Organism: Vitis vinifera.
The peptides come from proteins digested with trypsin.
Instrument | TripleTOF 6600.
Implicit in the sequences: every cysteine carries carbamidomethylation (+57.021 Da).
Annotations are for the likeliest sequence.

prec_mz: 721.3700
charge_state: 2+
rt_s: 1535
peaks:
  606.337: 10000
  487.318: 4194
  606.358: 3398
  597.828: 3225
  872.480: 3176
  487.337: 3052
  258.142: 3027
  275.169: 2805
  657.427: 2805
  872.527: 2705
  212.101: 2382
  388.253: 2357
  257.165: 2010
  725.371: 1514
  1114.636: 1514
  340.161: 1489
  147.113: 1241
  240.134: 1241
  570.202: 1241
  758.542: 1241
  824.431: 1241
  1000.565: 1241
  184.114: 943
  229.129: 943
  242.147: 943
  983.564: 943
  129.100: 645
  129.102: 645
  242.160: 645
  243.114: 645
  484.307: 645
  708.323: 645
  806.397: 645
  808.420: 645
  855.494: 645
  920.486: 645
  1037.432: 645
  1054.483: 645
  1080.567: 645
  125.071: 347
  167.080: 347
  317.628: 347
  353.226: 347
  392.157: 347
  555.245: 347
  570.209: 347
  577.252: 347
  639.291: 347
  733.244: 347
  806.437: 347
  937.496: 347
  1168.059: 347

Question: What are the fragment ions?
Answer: y1+ = 147.113, y2+ = 275.169, y3+ = 388.253, y4+ = 487.318, y6+ = 657.427, y8+ = 872.527, y9+ = 1000.565, y10+ = 1114.636, y11++ = 606.337, b5+ = 570.209, b10+ = 1054.483, y1-H2O+ = 129.102, y2-NH3+ = 258.142, y8-NH3+ = 855.494, y9-NH3+ = 983.564, y11-NH3++ = 597.828, b10-NH3+ = 1037.432, int(PN) = 212.101, int(IQ) = 242.147, int(PNQ) = 340.161, int(PNQNT) = 555.245

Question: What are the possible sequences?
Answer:
1) DDPNQNTGIVIQK - 99%